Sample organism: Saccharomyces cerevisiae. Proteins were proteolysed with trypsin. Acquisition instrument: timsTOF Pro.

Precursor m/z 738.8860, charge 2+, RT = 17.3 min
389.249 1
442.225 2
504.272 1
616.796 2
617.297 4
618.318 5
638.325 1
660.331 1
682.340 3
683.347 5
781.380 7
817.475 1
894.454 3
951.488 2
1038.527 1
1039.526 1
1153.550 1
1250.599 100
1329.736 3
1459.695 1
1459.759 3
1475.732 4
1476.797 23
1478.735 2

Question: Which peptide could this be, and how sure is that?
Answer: {"LLPDSGLYNDTLR": "near certain, 99%"}

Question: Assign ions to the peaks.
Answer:
| m/z | ion |
|---|---|
| 389.249 | y3 |
| 504.272 | y4 |
| 616.796 | y11-H2O++ |
| 617.297 | y11-NH3++ |
| 618.318 | y5 |
| 682.340 | y12++ |
| 781.380 | y6 |
| 894.454 | y7 |
| 951.488 | y8 |
| 1038.527 | y9 |
| 1039.526 | y9 iso1 |
| 1153.550 | y10 |
| 1250.599 | y11 |